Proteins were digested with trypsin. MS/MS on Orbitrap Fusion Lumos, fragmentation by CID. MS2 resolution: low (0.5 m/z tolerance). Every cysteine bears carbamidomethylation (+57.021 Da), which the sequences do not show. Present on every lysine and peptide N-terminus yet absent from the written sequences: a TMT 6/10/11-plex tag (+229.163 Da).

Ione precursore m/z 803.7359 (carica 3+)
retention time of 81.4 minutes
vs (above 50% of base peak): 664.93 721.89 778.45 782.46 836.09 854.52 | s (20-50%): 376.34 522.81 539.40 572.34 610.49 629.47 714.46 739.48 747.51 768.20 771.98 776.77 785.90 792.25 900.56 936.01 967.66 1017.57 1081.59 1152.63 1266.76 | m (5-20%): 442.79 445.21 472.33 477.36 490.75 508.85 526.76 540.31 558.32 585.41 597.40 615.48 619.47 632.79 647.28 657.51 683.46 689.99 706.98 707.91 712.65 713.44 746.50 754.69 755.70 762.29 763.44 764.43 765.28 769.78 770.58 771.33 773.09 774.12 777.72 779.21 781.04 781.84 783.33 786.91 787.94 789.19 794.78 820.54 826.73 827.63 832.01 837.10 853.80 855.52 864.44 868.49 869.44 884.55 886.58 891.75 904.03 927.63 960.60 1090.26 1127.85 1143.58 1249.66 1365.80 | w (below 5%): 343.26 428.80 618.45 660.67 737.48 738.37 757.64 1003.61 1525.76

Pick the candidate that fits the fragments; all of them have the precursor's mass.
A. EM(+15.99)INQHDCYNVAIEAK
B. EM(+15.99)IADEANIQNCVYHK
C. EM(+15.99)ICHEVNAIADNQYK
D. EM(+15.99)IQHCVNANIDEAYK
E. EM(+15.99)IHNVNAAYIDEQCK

(D)

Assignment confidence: near certain
Ions assigned: 376.34 -> y1 +K, 539.40 -> y2 +Y, 610.49 -> y3 +A, 739.48 -> y4 +E, 854.52 -> y5 +D, 967.66 -> y6 +I, 1081.59 -> y7 +N, 1152.63 -> y8 +A, 1266.76 -> y9 +N, 1365.80 -> y10 +V, 683.46 -> y10 2+, 1525.76 -> y11 +C, 763.44 -> y11 2+, 832.01 -> y12 2+ +H, 619.47 -> b3 +EM(+15.99)I, 747.51 -> b4 +Q, 884.55 -> b5 +H, 442.79 -> b5 2+, 522.81 -> b6 2+ +C, 1143.58 -> b7 +V, 572.34 -> b7 2+, 629.47 -> b8 2+ +N, 664.93 -> b9 2+ +A, 721.89 -> b10 2+ +N, 778.45 -> b11 2+ +I, 836.09 -> b12 2+ +D, 900.56 -> b13 2+ +E, 936.01 -> b14 2+ +A, 1249.66 -> y9-NH3, 540.31 -> y2 isotope, 855.52 -> y5 isotope